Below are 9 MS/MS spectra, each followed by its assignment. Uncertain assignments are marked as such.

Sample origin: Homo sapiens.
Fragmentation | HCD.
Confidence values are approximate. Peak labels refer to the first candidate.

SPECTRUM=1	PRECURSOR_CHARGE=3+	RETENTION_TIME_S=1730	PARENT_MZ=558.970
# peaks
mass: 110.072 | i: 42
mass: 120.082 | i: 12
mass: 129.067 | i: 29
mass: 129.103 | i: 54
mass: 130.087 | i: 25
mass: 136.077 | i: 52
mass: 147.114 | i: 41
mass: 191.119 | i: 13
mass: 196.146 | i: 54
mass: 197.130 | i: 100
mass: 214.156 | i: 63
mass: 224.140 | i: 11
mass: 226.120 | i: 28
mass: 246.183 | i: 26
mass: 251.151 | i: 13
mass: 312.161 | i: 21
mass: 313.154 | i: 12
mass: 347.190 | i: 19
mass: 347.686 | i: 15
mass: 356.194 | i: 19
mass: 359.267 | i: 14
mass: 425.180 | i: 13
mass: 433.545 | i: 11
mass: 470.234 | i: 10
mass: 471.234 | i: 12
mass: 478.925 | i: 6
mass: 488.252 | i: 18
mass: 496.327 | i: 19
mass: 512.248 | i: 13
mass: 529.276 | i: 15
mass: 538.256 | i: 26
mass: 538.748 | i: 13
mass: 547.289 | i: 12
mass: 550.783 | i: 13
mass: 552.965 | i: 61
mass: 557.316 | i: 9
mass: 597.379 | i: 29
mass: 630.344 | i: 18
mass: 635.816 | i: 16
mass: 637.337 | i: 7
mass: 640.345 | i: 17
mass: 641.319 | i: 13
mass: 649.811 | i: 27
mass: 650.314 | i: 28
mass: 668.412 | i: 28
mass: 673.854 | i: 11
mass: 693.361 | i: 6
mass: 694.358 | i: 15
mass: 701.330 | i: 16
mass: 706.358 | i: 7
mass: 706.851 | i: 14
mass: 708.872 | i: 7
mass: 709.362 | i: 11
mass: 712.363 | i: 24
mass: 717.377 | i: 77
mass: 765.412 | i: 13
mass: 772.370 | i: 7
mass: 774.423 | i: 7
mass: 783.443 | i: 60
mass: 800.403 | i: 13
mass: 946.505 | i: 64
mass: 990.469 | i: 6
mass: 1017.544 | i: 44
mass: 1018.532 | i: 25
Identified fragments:
- y1, 147.114
- y2, 246.183
- y3, 359.267
- y4, 496.327
- y5, 597.379
- y6, 668.412
- y7, 783.443
- y8, 946.505
- y9, 1017.544
- y1-18, 129.103
- y1-17, 130.087
- y13-17(2+), 765.412
- b8-17, 990.469
- b11-17(2+), 650.314
- b12-18(2+), 706.358
- b12-17(2+), 706.851
- p-18(3+), 552.965
- int. HL, 251.151
- int. DATH, 425.180
- Imm-H, 110.072
- Imm-Y, 136.077
Call: QSKWKAYDATHLVK (probable)
Mods: none | Calculated monoisotopic mass: 1673.8889 Da | Protein: S-formylglutathione hydrolase (ESD, P10768) | Residues: 196-209

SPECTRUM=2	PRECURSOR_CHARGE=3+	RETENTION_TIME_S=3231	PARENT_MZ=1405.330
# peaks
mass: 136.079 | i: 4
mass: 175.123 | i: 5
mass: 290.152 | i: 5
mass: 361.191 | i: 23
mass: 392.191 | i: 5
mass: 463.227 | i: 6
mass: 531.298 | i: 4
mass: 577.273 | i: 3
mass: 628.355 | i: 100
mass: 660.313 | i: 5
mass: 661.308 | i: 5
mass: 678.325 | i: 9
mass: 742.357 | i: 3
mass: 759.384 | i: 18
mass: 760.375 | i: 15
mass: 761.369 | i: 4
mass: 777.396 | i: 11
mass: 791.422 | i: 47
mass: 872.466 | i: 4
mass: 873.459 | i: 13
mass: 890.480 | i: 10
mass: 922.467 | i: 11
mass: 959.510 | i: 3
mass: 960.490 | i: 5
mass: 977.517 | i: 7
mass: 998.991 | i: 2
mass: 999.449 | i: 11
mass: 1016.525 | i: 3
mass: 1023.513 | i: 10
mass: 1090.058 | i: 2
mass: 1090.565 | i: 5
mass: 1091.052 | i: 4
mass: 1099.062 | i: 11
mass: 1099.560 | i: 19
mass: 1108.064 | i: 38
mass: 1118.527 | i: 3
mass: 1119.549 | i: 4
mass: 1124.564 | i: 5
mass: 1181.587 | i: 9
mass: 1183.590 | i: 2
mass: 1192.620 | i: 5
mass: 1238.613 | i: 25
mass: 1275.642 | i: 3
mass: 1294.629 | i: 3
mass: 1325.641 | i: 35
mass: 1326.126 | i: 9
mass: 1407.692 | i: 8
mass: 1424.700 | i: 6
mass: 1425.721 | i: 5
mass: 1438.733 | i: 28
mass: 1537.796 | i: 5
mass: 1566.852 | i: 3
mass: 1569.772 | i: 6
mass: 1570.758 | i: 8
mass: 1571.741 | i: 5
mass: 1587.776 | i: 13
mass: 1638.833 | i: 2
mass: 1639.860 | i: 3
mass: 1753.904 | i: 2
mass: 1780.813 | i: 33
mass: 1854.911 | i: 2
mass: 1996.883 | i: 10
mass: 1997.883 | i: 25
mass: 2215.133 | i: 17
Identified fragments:
- y5, 531.298
- y9, 1023.513
- y13, 1325.641
Call: ETTYNSIMKC(+57.02)DIDIRKDLYANNVMSGGTTMYPGIADR (uncertain)

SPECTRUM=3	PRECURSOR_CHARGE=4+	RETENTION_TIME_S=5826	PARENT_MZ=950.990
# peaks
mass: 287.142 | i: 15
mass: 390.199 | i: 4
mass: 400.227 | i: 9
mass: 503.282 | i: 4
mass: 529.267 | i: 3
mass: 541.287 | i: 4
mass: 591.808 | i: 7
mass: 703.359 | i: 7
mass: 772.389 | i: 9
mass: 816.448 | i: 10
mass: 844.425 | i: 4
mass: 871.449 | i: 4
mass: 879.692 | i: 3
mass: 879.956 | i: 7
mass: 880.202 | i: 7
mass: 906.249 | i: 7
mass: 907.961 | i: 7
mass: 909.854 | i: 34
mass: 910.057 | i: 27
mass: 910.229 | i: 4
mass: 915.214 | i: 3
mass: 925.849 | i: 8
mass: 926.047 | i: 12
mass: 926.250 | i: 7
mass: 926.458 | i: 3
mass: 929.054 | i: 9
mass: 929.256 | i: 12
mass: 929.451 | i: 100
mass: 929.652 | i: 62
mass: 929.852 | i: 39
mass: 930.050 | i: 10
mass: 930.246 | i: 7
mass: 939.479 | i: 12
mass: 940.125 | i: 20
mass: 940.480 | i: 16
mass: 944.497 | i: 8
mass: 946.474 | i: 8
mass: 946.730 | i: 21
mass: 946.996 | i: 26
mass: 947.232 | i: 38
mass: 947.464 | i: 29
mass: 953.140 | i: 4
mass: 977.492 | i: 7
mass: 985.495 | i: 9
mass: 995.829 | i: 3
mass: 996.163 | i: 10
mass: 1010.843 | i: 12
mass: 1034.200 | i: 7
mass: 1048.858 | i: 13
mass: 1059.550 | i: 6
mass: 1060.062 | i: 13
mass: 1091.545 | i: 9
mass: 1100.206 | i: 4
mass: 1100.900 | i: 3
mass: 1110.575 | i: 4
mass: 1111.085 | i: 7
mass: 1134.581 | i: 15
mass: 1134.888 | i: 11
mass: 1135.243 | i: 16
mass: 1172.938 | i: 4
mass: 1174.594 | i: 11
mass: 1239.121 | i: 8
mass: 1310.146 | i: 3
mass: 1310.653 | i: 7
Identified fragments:
- y3, 390.199
- y4, 503.282
- y6, 703.359
- y7, 816.448
- y8, 944.497
- y9(2+), 541.287
- y10(2+), 591.808
- y19(2+), 1059.550
- y21(2+), 1174.594
- y22(2+), 1239.121
- y26(3+), 939.479
- y27(3+), 977.492
- y29(3+), 1048.858
- y30(3+), 1091.545
- y31(3+), 1134.581
- b2, 287.142
- b3, 400.227
- b4, 529.267
- b6, 772.389
- b7, 871.449
- b8, 985.495
- b24(2+), 1310.146
- b26(3+), 953.140
- b27(3+), 995.829
- b30(3+), 1100.206
- p-18(4+), 946.474
- p-17(4+), 946.730
- b27(3+) iso1, 996.163
- b24(2+) iso1, 1310.653
Call: (+42.01)-MLLEKDVNPGGKEETPGQRPAVTETHQLAELNEK (secure)
Mods: acetylation on the N-terminus | Calculated monoisotopic mass: 3799.9051 Da | Protein: Serine/arginine repetitive matrix protein 2 (SRRM2, Q9UQ35) | Residues: 97-130

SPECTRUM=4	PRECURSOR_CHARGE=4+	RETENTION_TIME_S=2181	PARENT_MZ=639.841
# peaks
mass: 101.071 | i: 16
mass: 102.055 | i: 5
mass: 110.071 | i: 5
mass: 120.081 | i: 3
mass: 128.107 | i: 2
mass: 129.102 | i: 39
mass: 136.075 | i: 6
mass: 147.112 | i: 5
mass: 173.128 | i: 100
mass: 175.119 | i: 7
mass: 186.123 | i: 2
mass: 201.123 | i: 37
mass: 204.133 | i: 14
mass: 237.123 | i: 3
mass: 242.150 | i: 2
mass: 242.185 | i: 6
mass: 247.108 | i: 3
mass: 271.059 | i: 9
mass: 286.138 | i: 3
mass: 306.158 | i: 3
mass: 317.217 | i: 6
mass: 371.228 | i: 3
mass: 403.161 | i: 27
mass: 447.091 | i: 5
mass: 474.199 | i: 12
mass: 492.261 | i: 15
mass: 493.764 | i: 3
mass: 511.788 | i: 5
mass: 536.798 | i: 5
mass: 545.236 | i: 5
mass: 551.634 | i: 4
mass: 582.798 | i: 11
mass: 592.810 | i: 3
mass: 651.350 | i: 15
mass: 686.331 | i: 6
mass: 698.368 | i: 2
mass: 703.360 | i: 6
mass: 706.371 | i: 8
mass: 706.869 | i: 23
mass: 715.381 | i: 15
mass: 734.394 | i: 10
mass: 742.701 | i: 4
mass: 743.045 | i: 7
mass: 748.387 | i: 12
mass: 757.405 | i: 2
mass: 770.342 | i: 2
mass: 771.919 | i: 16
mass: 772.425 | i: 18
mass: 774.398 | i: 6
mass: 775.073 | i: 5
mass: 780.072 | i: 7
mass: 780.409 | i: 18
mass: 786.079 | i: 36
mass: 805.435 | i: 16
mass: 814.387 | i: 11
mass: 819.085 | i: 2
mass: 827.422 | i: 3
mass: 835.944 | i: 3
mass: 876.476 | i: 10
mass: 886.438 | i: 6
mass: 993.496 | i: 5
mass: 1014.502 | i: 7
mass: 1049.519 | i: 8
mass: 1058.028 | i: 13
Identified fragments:
- y3, 317.217
- y9(2+), 536.798
- y11(2+), 651.350
- y12(2+), 715.381
- y13(2+), 771.919
- y14(2+), 835.944
- y17(2+), 993.496
- y18(2+), 1058.028
- y19(3+), 748.387
- y20(3+), 786.079
- b2, 201.123
- b7, 757.405
- b8, 886.438
- b9, 1014.502
- y2-18, 242.185
- y12-18(2+), 706.371
- y12-17(2+), 706.869
- y18-17(2+), 1049.519
- a2, 173.128
- int. GK, 186.123
- int. QL, 242.150
- int. IKE, 371.228
- Imm-Q, 101.071
- Imm-E, 102.055
- Imm-H, 110.071
- Imm-F, 120.081
- y13(2+) iso1, 772.425
Call: TVIKEGEEQLQTQHQ(+0.98)KTFIGKI (uncertain); else TVIKEGEEQLQTQ(+0.98)HQKTFIGKI (outside chance); else TVIKEGEEQLQ(+0.98)TQHQKTFIGKI (outside chance)
Protein: DNA-directed RNA polymerase II subunit RPB2 (POLR2B, P30876) | Residues: 131-152

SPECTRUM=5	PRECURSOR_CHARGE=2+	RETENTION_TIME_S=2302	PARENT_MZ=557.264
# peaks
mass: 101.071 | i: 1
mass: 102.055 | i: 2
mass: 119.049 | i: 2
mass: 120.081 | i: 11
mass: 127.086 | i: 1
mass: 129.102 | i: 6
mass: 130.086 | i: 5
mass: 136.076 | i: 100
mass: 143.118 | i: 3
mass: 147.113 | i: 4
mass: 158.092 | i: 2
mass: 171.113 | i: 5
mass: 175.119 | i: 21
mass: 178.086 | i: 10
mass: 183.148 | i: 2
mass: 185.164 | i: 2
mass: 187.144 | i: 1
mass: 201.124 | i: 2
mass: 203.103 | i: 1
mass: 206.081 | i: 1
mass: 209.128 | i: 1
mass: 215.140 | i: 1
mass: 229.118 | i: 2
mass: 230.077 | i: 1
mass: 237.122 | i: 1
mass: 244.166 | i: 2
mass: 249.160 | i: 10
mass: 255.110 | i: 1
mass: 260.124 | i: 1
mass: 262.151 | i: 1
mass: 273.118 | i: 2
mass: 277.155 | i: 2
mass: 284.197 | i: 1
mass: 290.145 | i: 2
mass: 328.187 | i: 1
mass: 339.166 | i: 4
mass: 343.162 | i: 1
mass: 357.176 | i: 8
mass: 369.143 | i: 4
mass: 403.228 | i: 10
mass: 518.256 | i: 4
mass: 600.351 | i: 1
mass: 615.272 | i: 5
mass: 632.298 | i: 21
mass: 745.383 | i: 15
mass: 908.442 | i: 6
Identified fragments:
- y1, 175.119
- y2, 290.145
- y3, 403.228
- y4, 518.256
- y5, 632.298
- y6, 745.383
- y7, 908.442
- b1, 206.081
- b2, 369.143
- y1-17, 158.092
- y2-17, 273.118
- y5-17, 615.272
- a1, 178.086
- int. DL-28, 201.124
- int. DL, 229.118
- int. ND, 230.077
- int. YL-28, 249.160
- int. YL, 277.155
- int. LND, 343.162
- Imm-Y, 136.076
Call: (+42.01)-YYLNDLDR (secure)
Mods: acetylation on the N-terminus | Calculated monoisotopic mass: 1112.5138 Da

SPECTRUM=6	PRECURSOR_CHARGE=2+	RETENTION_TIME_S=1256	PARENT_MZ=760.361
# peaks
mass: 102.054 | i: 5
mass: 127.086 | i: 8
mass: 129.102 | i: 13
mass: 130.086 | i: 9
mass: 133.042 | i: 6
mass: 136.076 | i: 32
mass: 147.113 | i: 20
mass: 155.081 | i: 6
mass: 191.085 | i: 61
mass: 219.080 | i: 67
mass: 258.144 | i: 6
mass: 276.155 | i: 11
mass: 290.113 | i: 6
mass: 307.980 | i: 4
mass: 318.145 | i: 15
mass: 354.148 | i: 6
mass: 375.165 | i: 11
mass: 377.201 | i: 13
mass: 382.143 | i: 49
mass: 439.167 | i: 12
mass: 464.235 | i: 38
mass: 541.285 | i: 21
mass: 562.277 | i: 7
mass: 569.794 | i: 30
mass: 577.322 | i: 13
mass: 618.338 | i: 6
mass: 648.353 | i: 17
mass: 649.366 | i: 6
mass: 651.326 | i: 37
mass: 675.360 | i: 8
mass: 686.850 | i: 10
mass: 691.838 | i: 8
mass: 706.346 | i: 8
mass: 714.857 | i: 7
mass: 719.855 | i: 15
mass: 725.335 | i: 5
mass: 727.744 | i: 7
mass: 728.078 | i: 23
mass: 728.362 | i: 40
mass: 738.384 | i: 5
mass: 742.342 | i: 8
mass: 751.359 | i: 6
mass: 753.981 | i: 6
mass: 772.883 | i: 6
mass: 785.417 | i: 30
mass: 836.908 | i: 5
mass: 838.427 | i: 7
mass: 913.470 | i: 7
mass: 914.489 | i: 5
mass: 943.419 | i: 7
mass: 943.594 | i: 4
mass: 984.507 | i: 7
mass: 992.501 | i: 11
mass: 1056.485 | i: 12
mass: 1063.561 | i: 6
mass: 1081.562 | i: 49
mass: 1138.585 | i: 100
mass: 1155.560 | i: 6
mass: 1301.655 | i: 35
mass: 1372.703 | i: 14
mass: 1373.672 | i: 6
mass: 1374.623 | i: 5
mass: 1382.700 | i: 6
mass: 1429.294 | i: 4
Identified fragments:
- y1, 147.113
- y2, 276.155
- y3, 377.201
- y4, 464.235
- y5, 577.322
- y6, 648.353
- y7, 785.417
- y8, 913.470
- y9, 984.507
- y10, 1081.562
- y10(2+), 541.285
- y11, 1138.585
- y11(2+), 569.794
- y12, 1301.655
- y12(2+), 651.326
- y13, 1372.703
- y13(2+), 686.850
- b2, 219.080
- b3, 382.143
- b4, 439.167
- b9, 943.419
- b10, 1056.485
- y1-18, 129.102
- y1-17, 130.086
- y2-18, 258.144
- y10-18, 1063.561
- b2-64, 155.081
- b3-64, 318.145
- b4-64, 375.165
- b10-64, 992.501
- a2, 191.085
- a3, 354.148
- p-64(2+), 728.362
- p-18(2+), 751.359
- int. PAQHAI, 618.338
- Imm-E, 102.054
- Imm-Y, 136.076
Call: M(+15.99)AYGPAQHAISTEK (secure)
Mods: oxidation on M1 | Calculated monoisotopic mass: 1518.7137 Da | Protein: 14 kDa phosphohistidine phosphatase (PHPT1, Q9NRX4) | Residues: 95-108

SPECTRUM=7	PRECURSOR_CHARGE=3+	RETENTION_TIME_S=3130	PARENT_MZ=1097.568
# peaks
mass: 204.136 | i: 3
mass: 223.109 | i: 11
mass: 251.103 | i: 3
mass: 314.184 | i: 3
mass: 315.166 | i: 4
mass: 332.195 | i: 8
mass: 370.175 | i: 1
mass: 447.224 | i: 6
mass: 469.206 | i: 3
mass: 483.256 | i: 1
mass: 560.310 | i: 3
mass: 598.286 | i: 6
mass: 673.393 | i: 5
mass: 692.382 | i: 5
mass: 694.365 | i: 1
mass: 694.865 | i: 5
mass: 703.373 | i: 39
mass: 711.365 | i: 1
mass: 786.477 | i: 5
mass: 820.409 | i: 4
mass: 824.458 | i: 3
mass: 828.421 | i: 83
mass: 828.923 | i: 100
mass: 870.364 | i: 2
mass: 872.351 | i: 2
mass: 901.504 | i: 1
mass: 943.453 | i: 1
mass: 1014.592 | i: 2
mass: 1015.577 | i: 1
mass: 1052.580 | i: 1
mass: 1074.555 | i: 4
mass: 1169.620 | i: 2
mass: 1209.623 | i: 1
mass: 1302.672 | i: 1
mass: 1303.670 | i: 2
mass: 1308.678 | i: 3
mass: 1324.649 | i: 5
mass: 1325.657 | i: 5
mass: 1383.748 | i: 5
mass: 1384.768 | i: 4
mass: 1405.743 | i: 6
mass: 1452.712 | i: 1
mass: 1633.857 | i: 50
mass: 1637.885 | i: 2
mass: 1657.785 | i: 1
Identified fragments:
- y2, 204.136
- y3, 332.195
- y4, 447.224
- y5, 560.310
- y6, 673.393
- y7, 786.477
- y8, 901.504
- y9, 1014.592
- y13, 1383.748
- y13(2+), 692.382
- y15, 1633.857
- b19(2+), 1074.555
- y3-18, 314.184
- y3-17, 315.166
- int. PGSQ, 370.175
- int. PGSQL, 483.256
- int. PGSQLD, 598.286
Call: QSKWKAYDATHLVKSYPGSQLDILIDQGK picked at isotope +1 (probable); else Q(+0.98)SKWKAYDATHLVKSYPGSQLDILIDQGK (outside chance)
Mods: none | Calculated monoisotopic mass: 3288.7143 Da | Protein: S-formylglutathione hydrolase (ESD, P10768) | Residues: 196-224

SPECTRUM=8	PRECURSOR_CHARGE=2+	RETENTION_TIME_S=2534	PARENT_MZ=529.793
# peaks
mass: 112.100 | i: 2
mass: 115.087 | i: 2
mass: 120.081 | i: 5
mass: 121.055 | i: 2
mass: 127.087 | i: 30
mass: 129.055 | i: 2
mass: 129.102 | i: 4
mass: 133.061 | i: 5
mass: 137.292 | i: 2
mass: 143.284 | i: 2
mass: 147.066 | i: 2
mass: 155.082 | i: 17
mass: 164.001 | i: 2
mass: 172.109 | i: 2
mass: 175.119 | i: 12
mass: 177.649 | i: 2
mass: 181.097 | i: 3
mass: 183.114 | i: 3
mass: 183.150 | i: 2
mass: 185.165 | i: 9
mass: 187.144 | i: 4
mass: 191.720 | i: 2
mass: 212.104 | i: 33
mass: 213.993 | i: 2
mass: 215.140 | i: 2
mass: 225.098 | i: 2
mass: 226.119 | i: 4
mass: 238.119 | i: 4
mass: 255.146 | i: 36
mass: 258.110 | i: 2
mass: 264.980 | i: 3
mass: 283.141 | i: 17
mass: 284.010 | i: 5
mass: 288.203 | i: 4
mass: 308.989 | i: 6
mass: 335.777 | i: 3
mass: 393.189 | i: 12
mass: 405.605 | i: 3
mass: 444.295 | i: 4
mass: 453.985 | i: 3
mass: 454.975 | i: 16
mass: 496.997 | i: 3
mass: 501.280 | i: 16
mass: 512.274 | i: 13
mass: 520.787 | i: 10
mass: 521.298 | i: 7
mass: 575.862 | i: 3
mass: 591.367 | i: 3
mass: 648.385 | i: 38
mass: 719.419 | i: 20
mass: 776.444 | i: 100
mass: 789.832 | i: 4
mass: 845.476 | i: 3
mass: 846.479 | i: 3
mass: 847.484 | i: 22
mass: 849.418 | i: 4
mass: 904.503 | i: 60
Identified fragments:
- y1, 175.119
- y2, 288.203
- y4, 444.295
- y5, 591.367
- y6, 648.385
- y7, 719.419
- y8, 776.444
- y9, 847.484
- y10, 904.503
- y11(2+), 501.280
- b2, 155.082
- b3, 212.104
- b4, 283.141
- b6-18, 393.189
- a2, 127.087
- a4, 255.146
- p-18(2+), 520.787
- int. PGA, 226.119
- Imm-F, 120.081
Call: GPGAGAGFGVLR (secure)
Mods: none | Calculated monoisotopic mass: 1057.5669 Da | Protein: PHD finger protein 23 (PHF23, Q9BUL5) | Residues: 189-200

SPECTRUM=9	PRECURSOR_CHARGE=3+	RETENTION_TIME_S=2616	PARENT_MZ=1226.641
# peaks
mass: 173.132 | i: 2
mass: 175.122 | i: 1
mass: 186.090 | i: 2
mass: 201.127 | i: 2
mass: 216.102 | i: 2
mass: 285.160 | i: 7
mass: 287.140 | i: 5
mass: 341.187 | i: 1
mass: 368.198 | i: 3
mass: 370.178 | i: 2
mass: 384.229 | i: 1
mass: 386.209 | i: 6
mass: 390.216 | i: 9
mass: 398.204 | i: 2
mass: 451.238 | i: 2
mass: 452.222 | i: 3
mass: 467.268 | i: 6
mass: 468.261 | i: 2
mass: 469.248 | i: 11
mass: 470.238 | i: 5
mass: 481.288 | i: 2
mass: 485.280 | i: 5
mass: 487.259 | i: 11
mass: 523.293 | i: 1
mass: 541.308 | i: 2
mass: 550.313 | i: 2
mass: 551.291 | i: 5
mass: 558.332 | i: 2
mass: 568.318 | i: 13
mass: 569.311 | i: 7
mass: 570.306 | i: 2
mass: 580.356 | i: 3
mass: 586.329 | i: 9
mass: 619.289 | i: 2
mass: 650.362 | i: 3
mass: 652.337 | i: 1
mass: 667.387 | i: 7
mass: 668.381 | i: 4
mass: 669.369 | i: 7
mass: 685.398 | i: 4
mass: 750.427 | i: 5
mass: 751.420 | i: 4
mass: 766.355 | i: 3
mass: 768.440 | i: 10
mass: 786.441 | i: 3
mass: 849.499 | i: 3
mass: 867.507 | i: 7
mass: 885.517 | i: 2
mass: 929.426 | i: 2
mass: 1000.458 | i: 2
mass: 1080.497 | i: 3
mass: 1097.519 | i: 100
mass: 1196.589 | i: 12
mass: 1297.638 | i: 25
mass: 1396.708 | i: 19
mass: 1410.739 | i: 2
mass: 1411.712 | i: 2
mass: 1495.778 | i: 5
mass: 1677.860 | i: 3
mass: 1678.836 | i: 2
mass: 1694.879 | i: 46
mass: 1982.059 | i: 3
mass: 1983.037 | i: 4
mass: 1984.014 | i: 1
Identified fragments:
- y1, 175.122
- y3, 390.216
- y5, 619.289
- y6, 766.355
- y7, 929.426
- y8, 1000.458
- y9, 1097.519
- y10, 1196.589
- y11, 1297.638
- y9-17, 1080.497
- b14-18(2+), 786.441
Call: (+42.01)-VLTKMKEIAEAYLGGKVHSAVITVPAYFNDSQR (probable)
Mods: acetylation on the N-terminus | Calculated monoisotopic mass: 3676.9287 Da | Protein: Heat shock-related 70 kDa protein 2 (HSPA2, P54652) | Residues: 124-156